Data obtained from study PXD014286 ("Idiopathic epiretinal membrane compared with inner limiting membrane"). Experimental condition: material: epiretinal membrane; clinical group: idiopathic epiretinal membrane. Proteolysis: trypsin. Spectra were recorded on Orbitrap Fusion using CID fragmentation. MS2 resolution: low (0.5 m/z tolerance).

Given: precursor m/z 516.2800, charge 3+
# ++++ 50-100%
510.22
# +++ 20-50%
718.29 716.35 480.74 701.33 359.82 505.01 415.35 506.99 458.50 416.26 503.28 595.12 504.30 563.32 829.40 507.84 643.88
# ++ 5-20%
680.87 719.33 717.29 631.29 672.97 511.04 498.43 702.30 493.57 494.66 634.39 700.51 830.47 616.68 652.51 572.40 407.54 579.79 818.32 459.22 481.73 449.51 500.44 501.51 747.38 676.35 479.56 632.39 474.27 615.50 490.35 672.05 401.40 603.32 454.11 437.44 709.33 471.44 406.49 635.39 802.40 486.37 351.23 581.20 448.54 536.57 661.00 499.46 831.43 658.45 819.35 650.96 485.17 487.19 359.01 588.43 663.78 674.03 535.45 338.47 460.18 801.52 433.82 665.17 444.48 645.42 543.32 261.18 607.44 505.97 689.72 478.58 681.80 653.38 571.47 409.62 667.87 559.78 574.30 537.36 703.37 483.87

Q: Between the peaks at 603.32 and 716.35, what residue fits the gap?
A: The spacing of 113.03 matches leucine or isoleucine (L/I), whose residue mass is 113.08.

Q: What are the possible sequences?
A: KPFETLLSQNQGGK
Estimated confidence: firm, 99%

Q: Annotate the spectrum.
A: 261.18 is y3; 503.28 is y5; 631.29 is y6; 718.29 is y7; 359.82 is y7++; 603.32 is b5; 716.35 is b6; 829.40 is b7; 415.35 is b7++; 579.79 is b10++; 643.88 is b11++; 701.33 is b13++; 474.27 is a4; 510.22 is p-H2O+++; 717.29 is b6 13C; 719.33 is y7 13C; 830.47 is b7 13C

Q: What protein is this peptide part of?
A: Glutathione S-transferase P (GSTP1, P09211), residues 128 to 141.

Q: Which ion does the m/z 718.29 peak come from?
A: Ion y7 is the peak at m/z 718.29: the last 7 residues (SQNQGGK), charge 1+.

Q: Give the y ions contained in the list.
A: y3, y5, y6 and y7.

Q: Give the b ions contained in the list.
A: b5, b6, b7, b10, b11 and b13.